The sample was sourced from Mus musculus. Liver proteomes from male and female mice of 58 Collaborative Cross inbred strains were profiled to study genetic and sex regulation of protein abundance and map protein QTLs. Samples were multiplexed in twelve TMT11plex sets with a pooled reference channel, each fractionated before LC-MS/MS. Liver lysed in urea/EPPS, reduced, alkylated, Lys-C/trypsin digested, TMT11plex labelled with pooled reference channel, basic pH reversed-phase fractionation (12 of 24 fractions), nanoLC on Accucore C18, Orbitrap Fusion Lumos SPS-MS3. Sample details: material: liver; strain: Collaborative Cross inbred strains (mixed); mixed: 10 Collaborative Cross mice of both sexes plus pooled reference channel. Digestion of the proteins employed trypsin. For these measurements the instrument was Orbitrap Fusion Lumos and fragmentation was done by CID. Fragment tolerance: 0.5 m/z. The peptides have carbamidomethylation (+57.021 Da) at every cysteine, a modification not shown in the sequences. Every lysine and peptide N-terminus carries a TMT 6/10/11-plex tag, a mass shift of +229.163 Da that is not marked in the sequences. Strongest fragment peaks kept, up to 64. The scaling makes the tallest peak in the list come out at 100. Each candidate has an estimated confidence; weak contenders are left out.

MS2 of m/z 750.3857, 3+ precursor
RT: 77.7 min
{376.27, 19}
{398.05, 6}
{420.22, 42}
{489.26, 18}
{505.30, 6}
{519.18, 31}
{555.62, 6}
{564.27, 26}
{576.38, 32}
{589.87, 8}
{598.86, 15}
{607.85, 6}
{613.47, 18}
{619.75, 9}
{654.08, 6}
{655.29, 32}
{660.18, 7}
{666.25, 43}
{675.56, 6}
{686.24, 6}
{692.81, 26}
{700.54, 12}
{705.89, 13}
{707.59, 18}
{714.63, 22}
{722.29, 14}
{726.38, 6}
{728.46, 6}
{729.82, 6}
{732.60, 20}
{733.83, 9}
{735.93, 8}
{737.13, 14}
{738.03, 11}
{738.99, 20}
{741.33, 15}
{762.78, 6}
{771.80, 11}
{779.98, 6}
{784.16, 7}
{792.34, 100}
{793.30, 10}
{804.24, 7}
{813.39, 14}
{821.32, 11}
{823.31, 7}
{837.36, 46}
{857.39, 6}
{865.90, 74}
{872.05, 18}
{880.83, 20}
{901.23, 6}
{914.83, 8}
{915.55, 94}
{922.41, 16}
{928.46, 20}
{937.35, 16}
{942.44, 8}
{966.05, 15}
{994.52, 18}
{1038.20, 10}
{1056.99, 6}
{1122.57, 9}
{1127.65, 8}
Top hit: GNLVSIENAQEQAFVTYH [99%]
Mods: only the fixed ones; Monoisotopic mass: 2248.1327 Da; Error: +1.1 ppm; Protein match: Macrophage mannose receptor 1 (Mrc1, Q61830); Residues: 981-998; Taxon: Mus musculus; Specificity: one end was not made by the enzyme; Stretches of unproven order: G1-V4, N8-A9, Q12-A13, Y17-H18
Fragment matches: 792.34 -> b13(2+), 915.55 -> b15(2+), 865.90 -> b14(2+), 666.25 -> y5, 420.22 -> y3, 519.18 -> y4, 564.27 -> b9(2+), 692.81 -> b11(2+), 994.52 -> y8, 613.47 -> b4, 966.05 -> b16(2+), 813.39 -> b6, 700.54 -> b5, 1122.57 -> y9, 942.44 -> b7, 1127.65 -> b9